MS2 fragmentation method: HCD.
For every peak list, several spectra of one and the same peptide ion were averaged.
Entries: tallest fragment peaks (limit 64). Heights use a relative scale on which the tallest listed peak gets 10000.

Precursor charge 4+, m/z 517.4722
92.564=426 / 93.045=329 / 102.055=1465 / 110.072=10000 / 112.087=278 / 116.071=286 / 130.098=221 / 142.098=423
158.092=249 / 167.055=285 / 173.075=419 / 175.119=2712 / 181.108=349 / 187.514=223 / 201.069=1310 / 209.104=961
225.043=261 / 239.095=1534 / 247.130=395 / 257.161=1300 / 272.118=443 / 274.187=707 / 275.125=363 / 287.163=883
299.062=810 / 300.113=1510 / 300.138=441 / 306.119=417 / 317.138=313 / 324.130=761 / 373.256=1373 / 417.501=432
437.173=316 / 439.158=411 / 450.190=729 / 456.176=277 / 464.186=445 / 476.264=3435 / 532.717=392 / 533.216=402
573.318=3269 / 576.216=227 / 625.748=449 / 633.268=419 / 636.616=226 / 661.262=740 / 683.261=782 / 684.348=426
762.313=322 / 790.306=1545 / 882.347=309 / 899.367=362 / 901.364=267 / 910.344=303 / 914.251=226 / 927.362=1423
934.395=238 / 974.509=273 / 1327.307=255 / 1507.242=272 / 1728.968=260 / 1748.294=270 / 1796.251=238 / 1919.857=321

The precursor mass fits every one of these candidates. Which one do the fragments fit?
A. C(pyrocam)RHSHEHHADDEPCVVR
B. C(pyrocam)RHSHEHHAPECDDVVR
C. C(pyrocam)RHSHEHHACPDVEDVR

Choose A, C(pyrocam)RHSHEHHADDEPCVVR. How many b and y ions match? 16 for A, 10 for B and 9 for C.

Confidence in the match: 99%
Peak annotations:
102.055: imm E
110.072: imm H
112.087: imm R-17
158.092: y1-17
173.075: int(PC-28)
175.119: y1
181.108: int(HA-28)
201.069: int(PC)
209.104: int(HA)
247.130: int(HH-28)
257.161: y2-17
272.118: a2
274.187: y2
275.125: int(HH)
287.163: y5^2+
300.113: b2
300.138: int(PCV)
324.130: int(HAD)
373.256: y3
417.501: b10^3+
437.173: b3
439.158: int(HADD)
464.186: b7^2+
476.264: y4
532.717: b8^2+
533.216: b8^2+ iso1
573.318: y5
625.748: b10^2+
633.268: a5
661.262: b5
683.261: b11^2+
684.348: y6-18
762.313: a6
790.306: b6
899.367: a7
910.344: b7-17
927.362: b7